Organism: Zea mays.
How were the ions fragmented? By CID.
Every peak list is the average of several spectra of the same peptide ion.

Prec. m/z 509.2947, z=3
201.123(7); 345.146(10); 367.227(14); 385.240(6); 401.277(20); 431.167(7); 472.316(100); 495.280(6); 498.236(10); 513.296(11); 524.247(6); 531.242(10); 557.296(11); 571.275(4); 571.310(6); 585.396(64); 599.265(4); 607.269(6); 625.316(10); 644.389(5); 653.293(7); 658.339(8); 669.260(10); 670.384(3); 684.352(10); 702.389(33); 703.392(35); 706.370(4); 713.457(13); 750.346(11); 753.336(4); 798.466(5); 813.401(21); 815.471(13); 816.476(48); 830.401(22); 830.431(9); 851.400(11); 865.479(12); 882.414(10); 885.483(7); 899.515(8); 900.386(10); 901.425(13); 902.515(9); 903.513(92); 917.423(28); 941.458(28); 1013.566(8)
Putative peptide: TLGLQGGGEQIAIIR
P(correct): 0.99
Intensity explained: 39% | Order not fixed by the main ion series: T1-L4, I13-R15
Annotation:
201.123(7) <unassigned>; 345.146(10) <unassigned>; 367.227(14) <b4-H2O>; 385.240(6) <b4>; 401.277(20) <y3>; 431.167(7) <unassigned>; 472.316(100) <y4>; 495.280(6) <b5-H2O>; 498.236(10) <unassigned>; 513.296(11) <b5>; 524.247(6) <unassigned>; 531.242(10) <unassigned>; 557.296(11) <unassigned>; 571.275(4) <unassigned>; 571.310(6) <y11++>; 585.396(64) <y5>; 599.265(4) <unassigned>; 607.269(6) <unassigned>; 625.316(10) <unassigned>; 644.389(5) <unassigned>; 653.293(7) <unassigned>; 658.339(8) <unassigned>; 669.260(10) <unassigned>; 670.384(3) <unassigned>; 684.352(10) <b8>; 702.389(33) <unassigned>; 703.392(35) <unassigned>; 706.370(4) <unassigned>; 713.457(13) <y6>; 750.346(11) <unassigned>; 753.336(4) <unassigned>; 798.466(5) <unassigned>; 813.401(21) <b9>; 815.471(13) <unassigned>; 816.476(48) <unassigned>; 830.401(22) <unassigned>; 830.431(9) <unassigned>; 851.400(11) <unassigned>; 865.479(12) <unassigned>; 882.414(10) <unassigned>; 885.483(7) <unassigned>; 899.515(8) <y8>; 900.386(10) <unassigned>; 901.425(13) <unassigned>; 902.515(9) <unassigned>; 903.513(92) <unassigned>; 917.423(28) <unassigned>; 941.458(28) <b10>; 1013.566(8) <y10>